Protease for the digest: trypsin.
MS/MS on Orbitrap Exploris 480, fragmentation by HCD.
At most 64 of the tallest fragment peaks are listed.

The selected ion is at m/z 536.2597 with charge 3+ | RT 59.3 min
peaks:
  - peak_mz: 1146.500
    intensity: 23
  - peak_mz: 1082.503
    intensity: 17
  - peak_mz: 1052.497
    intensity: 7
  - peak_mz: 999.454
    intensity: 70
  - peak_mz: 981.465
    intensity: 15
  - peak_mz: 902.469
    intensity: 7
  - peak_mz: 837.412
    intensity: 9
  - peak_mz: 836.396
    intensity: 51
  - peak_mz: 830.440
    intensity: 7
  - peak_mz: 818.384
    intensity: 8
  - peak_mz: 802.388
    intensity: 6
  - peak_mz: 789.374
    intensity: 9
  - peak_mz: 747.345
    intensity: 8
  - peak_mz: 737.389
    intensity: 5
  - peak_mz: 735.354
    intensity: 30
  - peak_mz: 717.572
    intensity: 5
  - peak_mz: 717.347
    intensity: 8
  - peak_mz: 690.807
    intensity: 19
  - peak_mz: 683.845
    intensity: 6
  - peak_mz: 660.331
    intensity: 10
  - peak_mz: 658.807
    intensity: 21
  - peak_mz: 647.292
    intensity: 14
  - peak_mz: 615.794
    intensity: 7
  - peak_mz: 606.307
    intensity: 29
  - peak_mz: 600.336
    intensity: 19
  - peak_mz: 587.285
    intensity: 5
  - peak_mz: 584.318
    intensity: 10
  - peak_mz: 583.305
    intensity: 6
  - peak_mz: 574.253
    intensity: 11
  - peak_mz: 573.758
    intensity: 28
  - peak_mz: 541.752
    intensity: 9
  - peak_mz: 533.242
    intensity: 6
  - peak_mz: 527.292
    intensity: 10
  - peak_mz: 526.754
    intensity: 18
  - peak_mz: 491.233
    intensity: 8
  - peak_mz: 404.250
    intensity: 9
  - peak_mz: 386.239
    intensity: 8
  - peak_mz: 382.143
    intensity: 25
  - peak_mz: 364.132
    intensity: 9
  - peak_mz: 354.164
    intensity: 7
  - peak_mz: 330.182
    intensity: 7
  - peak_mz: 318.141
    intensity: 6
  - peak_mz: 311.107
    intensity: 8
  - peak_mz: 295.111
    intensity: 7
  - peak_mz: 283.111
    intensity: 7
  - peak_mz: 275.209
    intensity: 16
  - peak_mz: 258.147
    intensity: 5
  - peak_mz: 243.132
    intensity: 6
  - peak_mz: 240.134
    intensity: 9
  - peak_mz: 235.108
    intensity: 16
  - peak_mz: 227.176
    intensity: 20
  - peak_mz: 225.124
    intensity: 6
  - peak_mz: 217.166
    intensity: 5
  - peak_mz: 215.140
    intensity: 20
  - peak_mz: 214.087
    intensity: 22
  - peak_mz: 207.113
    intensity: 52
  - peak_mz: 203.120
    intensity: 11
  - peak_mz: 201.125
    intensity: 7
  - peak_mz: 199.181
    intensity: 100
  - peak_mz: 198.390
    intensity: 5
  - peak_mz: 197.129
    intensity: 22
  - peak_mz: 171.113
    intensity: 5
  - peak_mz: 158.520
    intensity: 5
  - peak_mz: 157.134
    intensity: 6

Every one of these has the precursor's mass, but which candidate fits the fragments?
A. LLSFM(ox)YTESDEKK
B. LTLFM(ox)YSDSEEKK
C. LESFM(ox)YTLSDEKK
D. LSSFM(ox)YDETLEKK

The answer is A. The b and y ion matches total 12 for A, 5 for B, 5 for C and 4 for D.

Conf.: 99%
Peak labels: 275.209 is y2 +KK, 404.250 is y3 +E, 606.307 is y5 +SD, 735.354 is y6 +E, 836.396 is y7 +T, 999.454 is y8 +Y, 1146.500 is y9 +M(ox), 573.758 is y9 2+, 647.292 is y10 2+ +F, 690.807 is y11 2+ +S, 747.345 is y12 2+ +L, 227.176 is b2 +LL, 386.239 is y3-H2O, 717.347 is y6-H2O, 818.384 is y7-H2O, 981.465 is y8-H2O, 491.233 is y8-H2O 2+, 1082.503 is y9-CH4SO, 541.752 is y9-CH4SO 2+, 658.807 is y11-CH4SO 2+, 199.181 is a2, 201.125 is internal LS, 207.113 is internal SF-CO, 235.108 is internal SF, 240.134 is internal EK-H2O, 258.147 is internal EK, 283.111 is internal M(ox)Y-CO, 295.111 is internal FM(ox), 311.107 is internal M(ox)Y, 364.132 is internal SFM(ox)-H2O, 382.143 is internal SFM(ox)